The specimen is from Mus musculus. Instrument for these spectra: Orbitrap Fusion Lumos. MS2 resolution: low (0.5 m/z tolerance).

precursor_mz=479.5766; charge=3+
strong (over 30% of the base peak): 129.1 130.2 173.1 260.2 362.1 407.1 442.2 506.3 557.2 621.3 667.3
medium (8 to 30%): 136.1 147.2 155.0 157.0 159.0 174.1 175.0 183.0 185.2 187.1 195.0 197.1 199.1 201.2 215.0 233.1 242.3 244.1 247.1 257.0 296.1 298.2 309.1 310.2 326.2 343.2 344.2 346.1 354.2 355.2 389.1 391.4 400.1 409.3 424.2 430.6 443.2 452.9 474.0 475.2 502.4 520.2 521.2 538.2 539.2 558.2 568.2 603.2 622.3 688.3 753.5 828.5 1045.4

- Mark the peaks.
  y1-H2O at 129.1; y1 at 147.2; a2 at 173.1; b2-H2O at 183.0; b2 at 201.2; y2 at 260.2; b3-H2O at 296.1; b6++ at 343.2; y3 at 407.1; b4-H2O at 424.2; b4 at 442.2; b4 M+1 at 443.2; y4 at 506.3; y5 at 621.3; y5 M+1 at 622.3; b6-H2O at 667.3

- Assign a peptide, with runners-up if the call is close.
  EALKNEMDVM(+15.99)IK
Probability correct: 99%